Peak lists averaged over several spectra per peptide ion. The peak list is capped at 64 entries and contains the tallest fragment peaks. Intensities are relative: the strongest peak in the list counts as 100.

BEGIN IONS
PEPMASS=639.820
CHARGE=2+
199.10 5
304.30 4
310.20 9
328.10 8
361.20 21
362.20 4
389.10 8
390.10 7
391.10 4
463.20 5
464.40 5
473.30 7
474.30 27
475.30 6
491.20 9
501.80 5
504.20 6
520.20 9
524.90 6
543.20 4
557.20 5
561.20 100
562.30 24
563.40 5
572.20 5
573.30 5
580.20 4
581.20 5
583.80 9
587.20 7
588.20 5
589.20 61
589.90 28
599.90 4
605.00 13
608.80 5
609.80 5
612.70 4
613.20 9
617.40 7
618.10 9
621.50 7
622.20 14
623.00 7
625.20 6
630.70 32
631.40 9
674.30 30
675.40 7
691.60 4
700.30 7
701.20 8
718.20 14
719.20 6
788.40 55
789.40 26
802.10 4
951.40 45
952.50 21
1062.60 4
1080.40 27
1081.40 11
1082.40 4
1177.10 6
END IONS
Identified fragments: 361.20 y3 +GER | 474.30 y4 +L | 561.20 y5 +S | 674.30 y6 +I | 788.40 y7 +N | 951.40 y8 +Y | 1080.40 y9 +E | 589.20 y10^2 +P | 199.10 b2 +TP | 328.10 b3 +E | 491.20 b4 +Y | 605.00 b5 +N | 718.20 b6 +I | 543.20 y5-H2O | 310.20 b3-H2O | 473.30 b4-H2O | 587.20 b5-H2O | 700.30 b6-H2O | 701.20 b6-NH3 | 463.20 a4 | 630.70 p-H2O^2 | 362.20 y3 iso1 | 475.30 y4 iso1 | 562.30 y5 iso1 | 675.40 y6 iso1 | 719.20 b6 iso1 | 789.40 y7 iso1 | 952.50 y8 iso1 | 1081.40 y9 iso1
Peptide call: TPEYNISLGER
How sure: 0.99
Modified residues: none; Calculated monoisotopic mass: 1277.6252 Da; Intensity explained: 72%; From protein: Peptidoglycan-associated lipoprotein (pal, P0A912); Species: Escherichia coli; Residues whose order the peaks leave open: G9-R11

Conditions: organism=Escherichia coli. Fragmentation type: CID. Fragment masses are of low resolution, good to about 0.5 m/z.